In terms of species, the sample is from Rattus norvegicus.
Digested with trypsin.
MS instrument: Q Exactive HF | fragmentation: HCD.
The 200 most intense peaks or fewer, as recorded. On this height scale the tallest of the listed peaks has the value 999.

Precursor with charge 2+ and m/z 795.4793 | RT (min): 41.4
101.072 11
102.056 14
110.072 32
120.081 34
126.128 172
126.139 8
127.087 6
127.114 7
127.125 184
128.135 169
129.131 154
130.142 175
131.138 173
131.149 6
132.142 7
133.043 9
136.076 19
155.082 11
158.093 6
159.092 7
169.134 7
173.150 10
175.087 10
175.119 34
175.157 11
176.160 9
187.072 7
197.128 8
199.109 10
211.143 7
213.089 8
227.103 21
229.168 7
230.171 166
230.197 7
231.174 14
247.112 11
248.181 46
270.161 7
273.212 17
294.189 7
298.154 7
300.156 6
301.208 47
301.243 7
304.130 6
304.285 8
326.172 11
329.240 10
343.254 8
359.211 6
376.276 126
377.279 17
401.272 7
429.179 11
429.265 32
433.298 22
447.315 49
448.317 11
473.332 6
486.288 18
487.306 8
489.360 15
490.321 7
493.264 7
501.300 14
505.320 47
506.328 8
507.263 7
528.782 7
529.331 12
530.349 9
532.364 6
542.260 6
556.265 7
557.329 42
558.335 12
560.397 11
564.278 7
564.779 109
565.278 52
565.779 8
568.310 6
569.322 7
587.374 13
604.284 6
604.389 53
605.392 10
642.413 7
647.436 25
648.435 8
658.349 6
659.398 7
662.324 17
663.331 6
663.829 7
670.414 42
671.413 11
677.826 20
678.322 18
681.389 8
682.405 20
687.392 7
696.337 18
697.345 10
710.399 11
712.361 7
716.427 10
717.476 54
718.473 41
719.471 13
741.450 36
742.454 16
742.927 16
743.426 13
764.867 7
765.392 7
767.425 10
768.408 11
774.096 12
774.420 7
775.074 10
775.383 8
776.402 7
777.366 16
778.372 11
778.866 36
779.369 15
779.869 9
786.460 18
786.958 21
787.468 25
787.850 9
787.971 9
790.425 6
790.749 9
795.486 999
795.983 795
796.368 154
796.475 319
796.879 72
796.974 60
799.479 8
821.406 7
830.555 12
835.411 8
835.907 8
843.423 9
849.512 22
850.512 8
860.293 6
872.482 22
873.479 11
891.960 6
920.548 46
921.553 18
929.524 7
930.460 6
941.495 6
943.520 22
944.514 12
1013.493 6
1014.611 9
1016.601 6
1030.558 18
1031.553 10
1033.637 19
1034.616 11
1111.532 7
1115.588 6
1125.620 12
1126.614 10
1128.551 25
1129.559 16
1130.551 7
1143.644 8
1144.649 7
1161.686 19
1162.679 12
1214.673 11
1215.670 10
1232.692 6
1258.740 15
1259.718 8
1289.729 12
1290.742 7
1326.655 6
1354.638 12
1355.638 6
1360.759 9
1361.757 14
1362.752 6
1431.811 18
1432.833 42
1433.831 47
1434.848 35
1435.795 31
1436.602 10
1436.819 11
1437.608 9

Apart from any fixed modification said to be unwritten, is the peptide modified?
Yep: a TMT 6/10/11-plex tag on the N-terminus and a TMT 6/10/11-plex tag on K12.

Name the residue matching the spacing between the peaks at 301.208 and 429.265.
Gap of 128.057 observed, consistent with residue mass 128.059 for glutamine (Q).

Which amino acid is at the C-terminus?
Lysine, i.e. K.

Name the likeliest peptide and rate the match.
[TMT6plex]-AQGAIAMASIAK[TMT6plex]
Certainty: firm

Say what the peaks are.
101.07	imm(Q)
126.13	reporter ion
127.13	reporter ion
128.14	reporter ion
129.13	reporter ion
130.14	reporter ion
131.14	reporter ion
131.15	reporter ion
132.14	reporter ion 13C
230.17	cleaved tag
231.17	cleaved tag 13C
273.21	a1
301.21	b1
376.28	y1
377.28	y1 13C
401.27	a2
429.27	b2
447.32	y2
448.32	y2 13C
486.29	b3
529.33	a4
557.33	b4
558.34	b4 13C
560.40	y3
642.41	a5
647.44	y4
648.44	y4 13C
670.41	b5
671.41	b5 13C
741.45	b6
742.45	b6 13C
786.46	precursor-H2O++
786.96	precursor-NH3++
849.51	y6
850.51	y6 13C
872.48	b7
873.48	b7 13C
920.55	y7
921.55	y7 13C
943.52	b8
1016.60	y8-NH3
1030.56	b9
1031.55	b9 13C
1033.64	y8
1125.62	b10-H2O
1126.61	b10-H2O 13C
1143.64	b10
1144.65	b10 13C
1161.69	y10
1214.67	b11
1215.67	b11 13C
1289.73	y11
1290.74	y11 13C

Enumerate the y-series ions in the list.
y1, y2, y3, y4, y6, y7, y8, y10 and y11.

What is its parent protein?
Ecm29 proteasome adaptor and scaffold (Ecpas, A0A8I6A123), residues 1584 to 1595.

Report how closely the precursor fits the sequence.
theoretical_mz=795.4761; error=+4.0 ppm.